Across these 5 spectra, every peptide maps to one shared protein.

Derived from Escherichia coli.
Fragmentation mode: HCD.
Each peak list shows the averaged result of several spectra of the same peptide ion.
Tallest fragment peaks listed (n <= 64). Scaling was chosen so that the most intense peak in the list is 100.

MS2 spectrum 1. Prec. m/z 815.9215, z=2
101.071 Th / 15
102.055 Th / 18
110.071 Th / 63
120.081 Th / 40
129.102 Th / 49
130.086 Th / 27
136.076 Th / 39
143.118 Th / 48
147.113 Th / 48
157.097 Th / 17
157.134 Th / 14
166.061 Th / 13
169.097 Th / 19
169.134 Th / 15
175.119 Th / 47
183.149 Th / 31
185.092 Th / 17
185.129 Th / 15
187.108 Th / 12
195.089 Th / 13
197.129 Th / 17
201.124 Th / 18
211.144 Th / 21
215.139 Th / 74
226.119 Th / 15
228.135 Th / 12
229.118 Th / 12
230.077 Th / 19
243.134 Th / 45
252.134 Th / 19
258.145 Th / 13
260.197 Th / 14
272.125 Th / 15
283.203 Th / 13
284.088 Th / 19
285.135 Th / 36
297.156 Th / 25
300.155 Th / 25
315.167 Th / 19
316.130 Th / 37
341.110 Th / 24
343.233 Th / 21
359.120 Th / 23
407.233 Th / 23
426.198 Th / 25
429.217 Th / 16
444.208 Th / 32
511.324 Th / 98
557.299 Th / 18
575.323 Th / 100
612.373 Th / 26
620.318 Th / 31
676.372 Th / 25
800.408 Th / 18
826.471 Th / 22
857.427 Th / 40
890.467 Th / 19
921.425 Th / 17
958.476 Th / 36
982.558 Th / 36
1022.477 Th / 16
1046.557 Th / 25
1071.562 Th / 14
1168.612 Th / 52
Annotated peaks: y1 +K 147.113 | y2 +L 260.197 | y3 +M(ox) 407.233 | y5 +PA 575.323 | y6 +T 676.372 | y8 +DV 890.467 | y10 +GV 1046.557 | b2 +IE 243.134 | b3 +G 300.155 | y1-H2O 129.102 | y1-NH3 130.086 | y3-CH4SO 343.233 | y5-CH4SO 511.324 | y6-CH4SO 612.373 | y8-CH4SO 826.471 | y10-CH4SO 982.558 | a2 215.139 | int. GIG 228.135 | int. GDG 230.077 | int. GVD 272.125 | int. PAM(ox) 316.130 | int. EGDG 359.120 | int. PAM(ox)L 429.217 | E immonium 102.055
Rank 1: IEGDGIGVDVTPAM(ox)LK
Confidence: 0.99

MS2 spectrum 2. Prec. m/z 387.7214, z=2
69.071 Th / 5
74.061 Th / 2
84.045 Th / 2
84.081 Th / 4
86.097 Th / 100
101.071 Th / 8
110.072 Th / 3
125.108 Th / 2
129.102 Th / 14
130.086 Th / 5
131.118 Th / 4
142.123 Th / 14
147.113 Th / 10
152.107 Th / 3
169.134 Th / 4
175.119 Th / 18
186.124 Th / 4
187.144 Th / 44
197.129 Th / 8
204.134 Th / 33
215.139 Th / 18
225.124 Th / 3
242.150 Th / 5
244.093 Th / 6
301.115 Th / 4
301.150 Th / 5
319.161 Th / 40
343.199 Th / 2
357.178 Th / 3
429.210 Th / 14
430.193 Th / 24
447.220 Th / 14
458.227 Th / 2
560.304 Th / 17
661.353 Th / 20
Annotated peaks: y1 +K 147.113 | y2 +G 204.134 | y3 +N(deam) 319.161 | y4 +Q 447.220 | y5 +L 560.304 | y6 +T 661.353 | b2 +IT 215.139 | y1-H2O 129.102 | y1-NH3 130.086 | y2-H2O 186.124 | y3-H2O 301.150 | y4-H2O 429.210 | y4-NH3 430.193 | b2-H2O 197.129 | a2 187.144 | int. LQ 242.150 | int. QN(deam) 244.093 | int. QN(deam)G 301.115 | int. TLQ 343.199 | int. LQN(deam) 357.178 | int. TLQN(deam) 458.227 | T immonium 74.061 | Q-NH3 immonium 84.045 | K-NH3 immonium 84.081 | L/I immonium 86.097 | Q immonium 101.071
Rank 1: ITLQN(deam)GK
Confidence: 0.99

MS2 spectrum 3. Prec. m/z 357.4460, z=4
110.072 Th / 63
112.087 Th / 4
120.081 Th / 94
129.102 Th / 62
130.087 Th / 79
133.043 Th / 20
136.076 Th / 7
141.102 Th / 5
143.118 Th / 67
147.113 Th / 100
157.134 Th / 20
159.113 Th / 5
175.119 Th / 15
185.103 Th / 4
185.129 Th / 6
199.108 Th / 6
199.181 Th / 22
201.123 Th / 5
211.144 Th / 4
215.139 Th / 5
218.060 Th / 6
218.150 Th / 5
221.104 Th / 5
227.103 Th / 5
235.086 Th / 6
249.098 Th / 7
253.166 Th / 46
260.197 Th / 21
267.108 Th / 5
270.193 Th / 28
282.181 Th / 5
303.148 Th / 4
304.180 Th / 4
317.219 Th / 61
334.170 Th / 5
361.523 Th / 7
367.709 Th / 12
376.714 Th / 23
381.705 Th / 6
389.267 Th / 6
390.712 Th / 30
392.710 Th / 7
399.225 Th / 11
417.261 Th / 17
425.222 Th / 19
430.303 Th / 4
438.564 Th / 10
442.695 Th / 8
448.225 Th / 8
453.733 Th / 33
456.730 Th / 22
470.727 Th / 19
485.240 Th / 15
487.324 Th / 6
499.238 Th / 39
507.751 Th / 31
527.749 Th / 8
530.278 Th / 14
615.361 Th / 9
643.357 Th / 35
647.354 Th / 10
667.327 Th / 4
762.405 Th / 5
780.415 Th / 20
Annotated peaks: y1 +K 147.113 | y2 +I 260.197 | y3 +G 317.219 | y3²⁺ 159.113 | y4 +I 430.303 | y5 +G 487.324 | y6 +C(cam) 647.354 | y7²⁺ +H 392.710 | y11³⁺ 438.564 | b2 +IR 270.193 | b3 +F 417.261 | b5 +PE 643.357 | b6 +H 780.415 | b6²⁺ 390.712 | b7²⁺ +C(cam) 470.727 | b8²⁺ +G 499.238 | y1-H2O 129.102 | y1-NH3 130.087 | y8-H2O²⁺ 448.225 | b2-NH3 253.166 | b6-H2O 762.405 | b6-H2O²⁺ 381.705 | a3 389.267 | a5 615.361 | int. PE-CO 199.108 | int. C(cam)G 218.060 | int. PE 227.103 | int. EH-H2O 249.098 | int. EH 267.108 | int. RF 304.180 | int. RFPE 530.278 | H immonium 110.072 | R-NH3 immonium 112.087 | F immonium 120.081 | C(cam) immonium 133.043
Rank 1: IRFPEHC(cam)GIGIK
Confidence: 0.99

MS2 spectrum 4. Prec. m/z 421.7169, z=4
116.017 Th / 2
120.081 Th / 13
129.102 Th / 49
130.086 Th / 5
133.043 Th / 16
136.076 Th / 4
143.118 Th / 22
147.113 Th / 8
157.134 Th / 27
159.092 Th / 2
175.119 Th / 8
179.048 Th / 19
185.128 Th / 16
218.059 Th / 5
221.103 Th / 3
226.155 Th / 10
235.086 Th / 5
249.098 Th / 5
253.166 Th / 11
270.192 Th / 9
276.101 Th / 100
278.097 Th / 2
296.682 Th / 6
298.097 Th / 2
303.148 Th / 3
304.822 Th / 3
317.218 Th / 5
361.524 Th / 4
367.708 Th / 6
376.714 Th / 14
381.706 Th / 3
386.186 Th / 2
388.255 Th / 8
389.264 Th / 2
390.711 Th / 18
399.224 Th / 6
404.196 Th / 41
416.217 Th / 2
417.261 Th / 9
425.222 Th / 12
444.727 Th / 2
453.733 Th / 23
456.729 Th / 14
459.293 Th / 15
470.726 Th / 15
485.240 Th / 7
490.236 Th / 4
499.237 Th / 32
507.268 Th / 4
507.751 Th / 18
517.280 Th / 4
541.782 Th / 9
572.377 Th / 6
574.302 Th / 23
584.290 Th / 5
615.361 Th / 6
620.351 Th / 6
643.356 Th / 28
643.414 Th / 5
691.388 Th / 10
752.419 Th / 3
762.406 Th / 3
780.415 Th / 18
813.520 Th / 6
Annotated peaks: y1 +C(cam) 179.048 | y2 +P 276.101 | y3 +K 404.196 | y4 +I 517.280 | y5 +G 574.302 | b2 +IR 270.192 | b3 +F 417.261 | b5 +PE 643.356 | b6 +H 780.415 | b6²⁺ 390.711 | b7²⁺ +C(cam) 470.726 | b8²⁺ +G 499.237 | b10²⁺ +IG 584.290 | y3-H2O 386.186 | b2-NH3 253.166 | b6-H2O 762.406 | b6-H2O²⁺ 381.706 | b8-H2O²⁺ 490.236 | a3 389.264 | a5 615.361 | a6 752.419 | int. C(cam)G 218.059 | int. KP 226.155 | int. HC(cam) 298.097 | F immonium 120.081 | C(cam) immonium 133.043
Rank 1: IRFPEHC(cam)GIGIKPC(cam)
Confidence: 0.99

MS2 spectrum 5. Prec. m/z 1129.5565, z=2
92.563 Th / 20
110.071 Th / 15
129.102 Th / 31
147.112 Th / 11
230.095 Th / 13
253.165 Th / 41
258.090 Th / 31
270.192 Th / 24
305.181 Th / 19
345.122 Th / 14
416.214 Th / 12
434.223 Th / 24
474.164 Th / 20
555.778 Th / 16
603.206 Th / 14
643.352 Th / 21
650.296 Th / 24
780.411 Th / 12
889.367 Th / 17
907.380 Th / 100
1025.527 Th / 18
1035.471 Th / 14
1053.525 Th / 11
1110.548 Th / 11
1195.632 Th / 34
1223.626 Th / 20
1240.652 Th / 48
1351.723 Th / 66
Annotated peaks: y1 +K 147.112 | y3 +GT 305.181 | y4 +E 434.223 | y6 +SE 650.296 | y8 +PC(cam) 907.380 | y9 +K 1035.471 | b2 +IR 270.192 | b5 +FPE 643.352 | b6 +H 780.411 | b9 +CGI 1053.525 | b10 +G 1110.548 | b10²⁺ 555.778 | b11 +I 1223.626 | b12 +K 1351.723 | y1-H2O 129.102 | y4-H2O 416.214 | y8-H2O 889.367 | b2-NH3 253.165 | a9 1025.527 | a11 1195.632 | int. PC(cam)-CO 230.095 | int. PC(cam) 258.090 | int. PC(cam)S 345.122 | int. PC(cam)SE 474.164 | int. PC(cam)SEE 603.206 | H immonium 110.071
Rank 1: IRFPEHCGIGIKPC(cam)SEEGTK
Confidence: 0.99

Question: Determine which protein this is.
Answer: Isocitrate dehydrogenase [NADP] (icd, P08200).

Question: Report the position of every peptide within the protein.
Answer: ITLQNGK (14-20), IEGDGIGVDVTPAMLK (32-47), IRFPEHCGIGIK (188-199), IRFPEHCGIGIKPC (188-201), IRFPEHCGIGIKPCSEEGTK (188-207).

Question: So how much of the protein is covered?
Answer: 43 out of 416 residues (10%).